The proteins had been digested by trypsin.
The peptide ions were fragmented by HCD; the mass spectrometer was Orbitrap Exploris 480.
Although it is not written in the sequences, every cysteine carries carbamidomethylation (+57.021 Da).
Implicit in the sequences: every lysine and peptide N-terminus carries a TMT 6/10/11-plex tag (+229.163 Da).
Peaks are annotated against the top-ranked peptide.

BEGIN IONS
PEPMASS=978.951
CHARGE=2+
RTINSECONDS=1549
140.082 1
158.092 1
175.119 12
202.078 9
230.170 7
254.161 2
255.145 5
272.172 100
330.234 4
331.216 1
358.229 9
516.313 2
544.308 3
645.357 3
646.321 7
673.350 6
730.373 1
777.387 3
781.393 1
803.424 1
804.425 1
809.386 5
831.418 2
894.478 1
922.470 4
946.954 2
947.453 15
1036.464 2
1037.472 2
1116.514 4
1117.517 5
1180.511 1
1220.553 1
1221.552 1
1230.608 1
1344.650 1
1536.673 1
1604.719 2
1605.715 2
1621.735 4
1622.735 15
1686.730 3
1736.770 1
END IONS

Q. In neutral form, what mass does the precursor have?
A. Using (m/z − 1.00728) × 2, the mass is 1955.887 Da.

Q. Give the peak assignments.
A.
mz,ion
175.119,y1 +R
272.172,y2 +P
777.387,y6
358.229,b1 +Q
544.308,b2 +W
673.350,b3 +E
730.373,b4 +G
831.418,b5 +T
1180.511,b8 +M(+15.99)SD
158.092,y1-NH3
254.161,y2-H2O
255.145,y2-NH3
1220.553,y11-CH4SO
1116.514,b8-CH4SO
1621.735,b12-CH4SO
330.234,a1
516.313,a2
645.357,a3
803.424,a5
946.954,p-CH4SO^2
230.170,intact tag
804.425,a5 13C
1117.517,b8-CH4SO 13C
1221.552,y11-CH4SO 13C

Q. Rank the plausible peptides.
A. QWEGTM(+15.99)SDINYDPR, 99%

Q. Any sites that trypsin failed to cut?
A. None.

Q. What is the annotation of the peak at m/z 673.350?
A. m/z 673.350 is b3: the first 3 residues (QWE), charge 1+.